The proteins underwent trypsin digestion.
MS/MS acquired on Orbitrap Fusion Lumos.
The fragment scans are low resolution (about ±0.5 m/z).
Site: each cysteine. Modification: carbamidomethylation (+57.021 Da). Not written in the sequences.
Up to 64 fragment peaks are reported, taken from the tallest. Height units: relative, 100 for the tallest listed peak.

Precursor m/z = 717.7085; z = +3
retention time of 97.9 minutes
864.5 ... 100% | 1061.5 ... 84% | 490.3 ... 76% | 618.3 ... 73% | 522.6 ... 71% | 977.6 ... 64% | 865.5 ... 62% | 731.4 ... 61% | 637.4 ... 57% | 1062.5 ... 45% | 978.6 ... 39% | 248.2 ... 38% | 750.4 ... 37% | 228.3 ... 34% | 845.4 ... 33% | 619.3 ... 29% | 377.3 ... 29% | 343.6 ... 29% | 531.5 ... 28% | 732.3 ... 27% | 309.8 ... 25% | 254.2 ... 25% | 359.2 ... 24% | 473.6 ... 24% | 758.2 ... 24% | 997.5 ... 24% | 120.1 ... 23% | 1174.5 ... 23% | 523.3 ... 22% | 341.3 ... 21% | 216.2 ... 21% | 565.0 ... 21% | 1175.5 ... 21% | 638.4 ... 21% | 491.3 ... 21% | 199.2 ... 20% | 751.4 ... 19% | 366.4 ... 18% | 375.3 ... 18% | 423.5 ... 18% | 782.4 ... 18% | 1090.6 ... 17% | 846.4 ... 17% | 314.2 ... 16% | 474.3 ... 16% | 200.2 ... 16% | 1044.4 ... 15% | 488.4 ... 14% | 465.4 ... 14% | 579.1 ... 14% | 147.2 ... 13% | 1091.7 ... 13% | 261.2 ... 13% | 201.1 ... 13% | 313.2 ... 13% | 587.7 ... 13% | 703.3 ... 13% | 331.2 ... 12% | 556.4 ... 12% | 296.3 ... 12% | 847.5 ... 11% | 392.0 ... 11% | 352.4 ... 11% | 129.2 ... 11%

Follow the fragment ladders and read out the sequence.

Precursor m/z 717.7085, charge 3+, neutral mass 2150.104 Da.

With water plus a proton (19.018) as the starting point, the y ladder from the C-terminus reads:
y1 147.2: +128.2 = K/Q
y2 248.2: +101.0 = T
y3 377.3: +129.1 = E
y4 490.3: +113.0 = L/I
y5 637.4: +147.1 = F
y6 750.4: +113.0 = L/I
y7 864.5: +114.1 = N
y8 977.6: +113.1 = L/I
y9 1090.6: +113.0 = L/I
Step from the final y ion to the whole peptide (MH+): 1060.5 = a gap that this step does not resolve

b series from the N-terminal end, starting value H+ (1.007):
b ion 618.3: +617.3 = a gap that this step does not resolve
b ion 731.4: +113.1 = L/I
b ion 845.4: +114.0 = N
b ion 1061.5: +216.1 = possibly D + T, or E + S (order not shown)
b ion 1174.5: +113.0 = L/I

Reading, N- to C-terminus: <617.3>LN<216.1>LLNLFLET(K/Q) (unresolved stretches are given as masses). Leu and Ile weigh the same, so both are written L.

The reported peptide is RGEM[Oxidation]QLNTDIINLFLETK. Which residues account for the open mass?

RGEM[Oxidation]Q accounts for the 617.3 gap (calc. 617.259).
TD accounts for the 216.1 gap (calc. 216.075).
Its calculated mass is 2150.104 Da, and the precursor gives 2150.104.

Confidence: secure, 99%
What each peak is: 120.1 Imm-F; 129.2 a1; 147.2 y1; 248.2 y2; 309.8 b5(2+); 359.2 y3-H2O; 366.4 b6(2+); 377.3 y3; 423.5 b7(2+); 490.3 y4; 491.3 y4 iso1; 531.5 b9(2+); 587.7 b10(2+); 618.3 b5; 619.3 b5 iso1; 637.4 y5; 638.4 y5 iso1; 731.4 b6; 732.3 b6 iso1; 750.4 y6; 751.4 y6 iso1; 758.2 b13(2+); 845.4 b7; 846.4 b7 iso1; 864.5 y7; 865.5 y7 iso1; 977.6 y8; 978.6 y8 iso1; 1061.5 b9; 1062.5 b9 iso1; 1090.6 y9; 1091.7 y9 iso1; 1174.5 b10; 1175.5 b10 iso1